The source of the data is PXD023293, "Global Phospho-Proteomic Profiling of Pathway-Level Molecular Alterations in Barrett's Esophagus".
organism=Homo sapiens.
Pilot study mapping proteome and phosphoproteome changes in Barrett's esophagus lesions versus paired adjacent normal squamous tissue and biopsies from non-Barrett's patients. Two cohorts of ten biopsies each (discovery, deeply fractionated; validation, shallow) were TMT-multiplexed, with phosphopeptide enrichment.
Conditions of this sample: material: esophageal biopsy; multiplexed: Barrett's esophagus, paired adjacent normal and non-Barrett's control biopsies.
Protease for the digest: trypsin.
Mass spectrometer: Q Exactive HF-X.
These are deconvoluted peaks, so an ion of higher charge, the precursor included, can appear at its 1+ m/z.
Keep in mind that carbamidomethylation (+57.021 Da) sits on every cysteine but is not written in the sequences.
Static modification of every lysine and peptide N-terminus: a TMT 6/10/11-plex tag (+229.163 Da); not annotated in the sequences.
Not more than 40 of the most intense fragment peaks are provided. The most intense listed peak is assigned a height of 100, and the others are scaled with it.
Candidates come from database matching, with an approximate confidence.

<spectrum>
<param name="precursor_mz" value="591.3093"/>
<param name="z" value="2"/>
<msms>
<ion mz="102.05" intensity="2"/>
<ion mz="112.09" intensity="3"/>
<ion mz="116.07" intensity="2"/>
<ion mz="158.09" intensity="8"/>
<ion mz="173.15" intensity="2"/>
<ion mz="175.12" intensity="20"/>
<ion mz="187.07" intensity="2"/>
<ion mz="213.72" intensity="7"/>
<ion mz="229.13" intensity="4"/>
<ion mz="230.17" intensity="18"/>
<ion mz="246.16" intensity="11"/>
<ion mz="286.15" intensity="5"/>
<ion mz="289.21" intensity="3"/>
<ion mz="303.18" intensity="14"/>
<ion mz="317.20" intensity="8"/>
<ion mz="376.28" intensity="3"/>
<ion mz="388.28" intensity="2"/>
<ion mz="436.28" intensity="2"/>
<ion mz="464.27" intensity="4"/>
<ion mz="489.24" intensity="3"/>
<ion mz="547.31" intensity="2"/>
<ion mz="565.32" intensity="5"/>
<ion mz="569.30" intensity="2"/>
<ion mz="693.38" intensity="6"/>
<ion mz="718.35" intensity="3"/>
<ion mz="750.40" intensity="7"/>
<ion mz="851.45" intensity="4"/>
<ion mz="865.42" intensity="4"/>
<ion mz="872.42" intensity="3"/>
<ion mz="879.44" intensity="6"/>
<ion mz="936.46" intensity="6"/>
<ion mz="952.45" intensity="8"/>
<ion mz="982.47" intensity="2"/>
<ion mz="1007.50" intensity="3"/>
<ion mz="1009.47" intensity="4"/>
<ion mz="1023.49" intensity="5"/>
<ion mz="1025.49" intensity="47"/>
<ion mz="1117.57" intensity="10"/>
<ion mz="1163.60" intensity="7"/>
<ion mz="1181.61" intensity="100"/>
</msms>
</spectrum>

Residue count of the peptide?
It has 9 residues.

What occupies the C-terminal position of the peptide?
Arginine, i.e. R.

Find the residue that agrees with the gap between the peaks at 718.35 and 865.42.
The gap is 147.07, which matches phenylalanine (F), residue mass 147.07.

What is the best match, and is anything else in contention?
SFTQGEGAR
Assignment confidence: 99%

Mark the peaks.
1181.61 [precursor], 175.12 [y1], 230.17 [tag ion], 303.18 [y3], 246.16 [y2], 158.09 [y1-17], 317.20 [b1], 750.40 [b5], 879.44 [b6], 693.38 [b4], 936.46 [b7], 565.32 [b3], 286.15 [y3-17], 865.42 [y8], 464.27 [b2], 851.45 [a6], 229.13 [y2-17], 112.09 [imm(R-17)], 718.35 [y7], 489.24 [y5], 1007.50 [b8], 289.21 [a1], 436.28 [a2], 102.05 [imm(E)], 547.31 [b3-18]